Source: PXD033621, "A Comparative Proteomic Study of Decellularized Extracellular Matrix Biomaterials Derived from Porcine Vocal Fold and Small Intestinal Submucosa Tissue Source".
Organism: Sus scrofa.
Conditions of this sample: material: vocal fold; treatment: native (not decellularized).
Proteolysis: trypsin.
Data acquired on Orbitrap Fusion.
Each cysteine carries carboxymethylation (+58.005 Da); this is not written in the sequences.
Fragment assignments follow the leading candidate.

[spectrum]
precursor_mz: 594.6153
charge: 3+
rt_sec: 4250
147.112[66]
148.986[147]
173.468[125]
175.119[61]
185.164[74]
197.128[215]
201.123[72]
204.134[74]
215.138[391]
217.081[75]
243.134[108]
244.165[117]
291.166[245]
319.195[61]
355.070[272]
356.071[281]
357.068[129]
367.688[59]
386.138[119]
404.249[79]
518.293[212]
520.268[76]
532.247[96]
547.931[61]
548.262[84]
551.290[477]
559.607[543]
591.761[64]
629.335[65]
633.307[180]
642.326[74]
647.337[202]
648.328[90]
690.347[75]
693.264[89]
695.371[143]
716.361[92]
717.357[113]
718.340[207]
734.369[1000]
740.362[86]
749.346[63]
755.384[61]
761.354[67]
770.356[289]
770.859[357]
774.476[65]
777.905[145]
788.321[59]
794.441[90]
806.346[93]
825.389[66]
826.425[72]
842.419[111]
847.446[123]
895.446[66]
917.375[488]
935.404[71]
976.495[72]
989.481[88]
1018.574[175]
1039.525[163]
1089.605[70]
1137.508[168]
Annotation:
y1 +K: 147.11
y2 +G: 204.13
y3 +S: 291.17
y4 +I: 404.25
y5 +N: 518.29
y6 +E: 647.34
y7 +S: 734.37
y7^2+: 367.69
y8 +I: 847.45
y9 +E: 976.50
y10 +C: 1137.51
y11^2+ +K: 633.31
y13^2+ +CL: 770.36
b2 +EI: 243.13
b6: 806.35
y7-18: 716.36
y13-18^2+: 761.35
b3-18: 386.14
b6-18: 788.32
b7-18: 917.38
a2: 215.14
internal IS: 201.12
internal SE: 217.08
internal LKCE: 532.25
y13^2+ 13C: 770.86
Likeliest peptide: EICLKCEISENISGK - almost certain, 99%
Chemical formula: C73H124N18O29S2
Error: +1.0 ppm
Neutral mass: 1780.824 Da
Residues whose order the peaks leave open: E1-I2, C3-L4